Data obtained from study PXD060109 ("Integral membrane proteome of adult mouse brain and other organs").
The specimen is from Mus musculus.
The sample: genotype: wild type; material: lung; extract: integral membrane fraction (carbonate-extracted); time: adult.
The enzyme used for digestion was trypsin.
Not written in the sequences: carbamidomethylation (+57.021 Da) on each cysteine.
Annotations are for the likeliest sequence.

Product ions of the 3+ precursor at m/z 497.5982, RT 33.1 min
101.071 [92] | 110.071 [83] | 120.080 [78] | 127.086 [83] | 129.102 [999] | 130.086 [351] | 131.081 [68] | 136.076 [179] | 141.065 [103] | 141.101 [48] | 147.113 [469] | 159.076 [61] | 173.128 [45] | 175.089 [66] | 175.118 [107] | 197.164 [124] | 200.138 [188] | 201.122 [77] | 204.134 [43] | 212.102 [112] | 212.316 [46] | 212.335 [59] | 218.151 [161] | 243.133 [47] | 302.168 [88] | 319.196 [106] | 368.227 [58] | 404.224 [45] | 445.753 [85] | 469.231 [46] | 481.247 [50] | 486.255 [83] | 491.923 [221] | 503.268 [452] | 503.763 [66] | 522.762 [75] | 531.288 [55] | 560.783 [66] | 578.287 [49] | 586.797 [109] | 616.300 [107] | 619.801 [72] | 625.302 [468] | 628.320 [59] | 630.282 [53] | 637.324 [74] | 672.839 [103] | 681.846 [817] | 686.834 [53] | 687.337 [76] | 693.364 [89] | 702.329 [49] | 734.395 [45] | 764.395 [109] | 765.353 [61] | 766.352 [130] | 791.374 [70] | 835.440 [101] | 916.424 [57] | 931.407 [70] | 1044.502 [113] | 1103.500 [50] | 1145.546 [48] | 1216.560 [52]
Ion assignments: 147.113: y1 +K; 218.151: y2 +A; 319.196: y3 +T; 734.395: y7; 445.753: y8++ +R; 503.268: y9++ +D; 560.783: y10++ +D; 625.302: y11++ +E; 681.846: y12++ +L; 486.255: b4; 522.762: b9++; 586.797: b10++ +Q; 637.324: b11++ +T; 672.839: b12++ +A; 129.102: y1-H2O; 130.086: y1-NH3; 200.138: y2-H2O; 201.122: y2-NH3; 302.168: y3-NH3; 616.300: y11-H2O++; 469.231: b4-NH3; 578.287: b10-NH3++; 628.320: b11-H2O++; 491.923: precursor-NH3+++; 243.133: int. LE; 101.071: immonium Q
Candidate sequences:
#1 KLEDDRSSLQTAK (0.99)
Modifications: none
Error: -0.6 ppm
Share of listed intensity explained: 66%
Bond coverage: 10 of 12
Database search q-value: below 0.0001
From protein: Transport and Golgi organization protein 1 homolog (Mia3, Q8BI84)
Taxon: Mus musculus
Order not fixed by the main ion series: S7-L9